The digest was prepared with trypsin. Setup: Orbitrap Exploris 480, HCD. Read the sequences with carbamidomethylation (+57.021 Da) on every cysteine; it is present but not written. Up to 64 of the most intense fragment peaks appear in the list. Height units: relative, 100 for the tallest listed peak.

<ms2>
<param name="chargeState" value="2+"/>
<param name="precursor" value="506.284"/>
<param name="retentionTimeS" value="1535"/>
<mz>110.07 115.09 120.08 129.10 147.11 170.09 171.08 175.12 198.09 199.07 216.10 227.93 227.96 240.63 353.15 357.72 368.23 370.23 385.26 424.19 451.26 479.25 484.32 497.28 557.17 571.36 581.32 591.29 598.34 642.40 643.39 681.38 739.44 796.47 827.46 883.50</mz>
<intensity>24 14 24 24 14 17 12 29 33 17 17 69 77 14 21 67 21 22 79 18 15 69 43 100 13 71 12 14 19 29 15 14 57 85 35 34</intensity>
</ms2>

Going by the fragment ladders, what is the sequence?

Precursor: m/z 506.284; charge: 2+; neutral mass: 1010.553 Da.

Starting from water plus a proton (19.018), the y series reads from the C-terminus:
y1 175.12: +156.10 = R
y3 385.26: +210.14 = a gap consistent with L/I + P
y4 484.32: +99.06 = V
y5 571.36: +87.04 = S
y6 642.40: +71.04 = A
y7 739.44: +97.04 = P
y8 796.47: +57.03 = G
y9 883.50: +87.03 = S
Going from the last y ion to the whole peptide (MH+): 128.06 = Q

That gives QSGPASV{210.14}R; these steps do not settle the rest.

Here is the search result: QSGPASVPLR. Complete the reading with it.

The gap of 210.14 is PL, calculated 210.137.
Peptide mass: 1010.551 Da (calculated).

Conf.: very strong, 99%
Explained peaks: 175.12 -> y1; 198.09 -> b2-H2O; 199.07 -> b2-NH3; 216.10 -> b2; 353.15 -> b4-NH3; 368.23 -> y3-NH3; 370.23 -> y7²⁺; 385.26 -> y3; 424.19 -> b5-NH3; 484.32 -> y4; 497.28 -> prec-H2O²⁺; 571.36 -> y5; 642.40 -> y6; 739.44 -> y7; 796.47 -> y8; 883.50 -> y9